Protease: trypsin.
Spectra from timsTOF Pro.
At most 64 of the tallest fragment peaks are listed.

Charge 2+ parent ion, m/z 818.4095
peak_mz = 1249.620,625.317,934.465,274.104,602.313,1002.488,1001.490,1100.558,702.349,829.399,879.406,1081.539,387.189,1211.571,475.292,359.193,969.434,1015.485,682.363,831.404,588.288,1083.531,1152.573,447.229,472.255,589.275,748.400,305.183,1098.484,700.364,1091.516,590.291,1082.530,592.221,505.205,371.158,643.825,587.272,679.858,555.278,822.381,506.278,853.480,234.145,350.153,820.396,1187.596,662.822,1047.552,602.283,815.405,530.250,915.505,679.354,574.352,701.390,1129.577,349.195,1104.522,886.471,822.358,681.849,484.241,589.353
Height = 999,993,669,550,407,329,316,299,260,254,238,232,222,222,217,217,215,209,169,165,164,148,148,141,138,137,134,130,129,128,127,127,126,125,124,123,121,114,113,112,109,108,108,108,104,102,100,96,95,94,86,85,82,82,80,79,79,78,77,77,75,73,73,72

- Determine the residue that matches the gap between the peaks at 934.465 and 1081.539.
  That is a gap of 147.074, so it matches phenylalanine (F) (residue mass 147.068).

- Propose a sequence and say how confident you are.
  {"TGDLPAFGEC(pam)VGIASK": "firm"}

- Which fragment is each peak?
  y(2) +SK at 234.145 | y(3) +A at 305.183 | y(5) +GI at 475.292 | y(6) +V at 574.352 | y(7) +C(pam) at 748.400 | y(9) +GE at 934.465 | y(10) +F at 1081.539 | y(11) +A at 1152.573 | y(12) +P at 1249.620 | y(12)(2+) at 625.317 | y(13)(2+) +L at 681.849 | b(3) +TGD at 274.104 | b(4) +L at 387.189 | b(5) +P at 484.241 | b(6) +A at 555.278 | b(7) +F at 702.349 | a(4) at 359.193
Probable co-eluting peptide: GFNEGLWEIDNNPK (2+, m/z 816.89): y(4) at 472.255 | b(5) at 505.205 | y(6) at 700.364 | y(8) at 1015.485